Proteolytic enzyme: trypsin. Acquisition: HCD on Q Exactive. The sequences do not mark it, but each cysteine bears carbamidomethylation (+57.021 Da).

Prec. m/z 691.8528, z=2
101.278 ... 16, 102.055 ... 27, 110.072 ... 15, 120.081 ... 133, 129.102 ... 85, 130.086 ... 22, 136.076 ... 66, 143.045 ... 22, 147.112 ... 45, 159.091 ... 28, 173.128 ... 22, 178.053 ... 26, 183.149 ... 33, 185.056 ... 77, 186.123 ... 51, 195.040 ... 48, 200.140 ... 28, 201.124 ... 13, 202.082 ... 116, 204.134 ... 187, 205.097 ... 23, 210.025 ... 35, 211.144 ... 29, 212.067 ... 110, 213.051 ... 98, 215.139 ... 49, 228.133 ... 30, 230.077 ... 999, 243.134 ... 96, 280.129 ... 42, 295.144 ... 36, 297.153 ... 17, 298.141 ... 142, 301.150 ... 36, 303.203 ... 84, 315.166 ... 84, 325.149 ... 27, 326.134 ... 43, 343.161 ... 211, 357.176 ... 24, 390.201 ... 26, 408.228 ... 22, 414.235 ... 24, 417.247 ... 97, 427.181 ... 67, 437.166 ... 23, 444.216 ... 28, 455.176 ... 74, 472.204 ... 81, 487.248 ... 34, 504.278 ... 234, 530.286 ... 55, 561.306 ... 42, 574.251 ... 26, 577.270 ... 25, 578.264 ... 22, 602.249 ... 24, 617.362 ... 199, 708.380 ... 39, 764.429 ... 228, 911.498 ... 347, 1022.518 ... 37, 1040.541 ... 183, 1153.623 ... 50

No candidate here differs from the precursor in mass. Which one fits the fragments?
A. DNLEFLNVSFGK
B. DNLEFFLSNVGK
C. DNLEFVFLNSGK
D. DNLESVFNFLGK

Candidate B.

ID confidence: secure, 99%
Ions assigned: 147.112 [y1], 204.134 [y2], 303.203 [y3], 417.247 [y4], 504.278 [y5], 617.362 [y6], 764.429 [y7], 911.498 [y8], 1040.541 [y9], 1153.623 [y10], 230.077 [b2], 343.161 [b3], 472.204 [b4], 129.102 [y1-18], 130.086 [y1-17], 186.123 [y2-18], 487.248 [y5-17], 212.067 [b2-18], 213.051 [b2-17], 325.149 [b3-18], 326.134 [b3-17], 455.176 [b4-17], 602.249 [b5-17], 202.082 [a2], 315.166 [a3], 173.128 [int(LS-28)], 200.140 [int(NL-28)], 201.124 [int(LS)], 215.139 [int(LE-28)], 228.133 [int(NL)], 243.134 [int(LE)], 295.144 [int(FF)], 301.150 [int(SNV)], 357.176 [int(NLE)], 390.201 [int(LEF)], 408.228 [int(FFL)], 414.235 [int(LSNV)], 102.055 [Imm-E], 120.081 [Imm-F]